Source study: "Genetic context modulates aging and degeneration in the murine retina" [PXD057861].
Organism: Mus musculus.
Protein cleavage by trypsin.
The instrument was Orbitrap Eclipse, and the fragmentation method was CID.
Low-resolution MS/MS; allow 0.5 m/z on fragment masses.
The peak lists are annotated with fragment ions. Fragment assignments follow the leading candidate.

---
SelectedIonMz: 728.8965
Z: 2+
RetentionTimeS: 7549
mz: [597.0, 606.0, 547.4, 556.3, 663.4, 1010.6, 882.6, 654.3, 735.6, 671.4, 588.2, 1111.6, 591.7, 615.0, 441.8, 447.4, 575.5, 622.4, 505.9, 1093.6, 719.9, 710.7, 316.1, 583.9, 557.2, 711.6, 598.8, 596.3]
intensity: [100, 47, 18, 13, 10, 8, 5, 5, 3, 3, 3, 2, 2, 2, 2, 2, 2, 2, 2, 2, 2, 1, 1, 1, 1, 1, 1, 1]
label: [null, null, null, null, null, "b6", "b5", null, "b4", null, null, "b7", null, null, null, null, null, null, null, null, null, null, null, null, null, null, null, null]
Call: [TMTpro]-TTDIFQTVDL
Estimated probability: 0.90
Modifications: a TMTpro tag on the N-terminus | Chemical formula: C59[13C]7H106N12[15N]2O22 | Bond coverage: 4 of 9 | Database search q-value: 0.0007 | Stretches of unproven order: T1-I4, V8-L10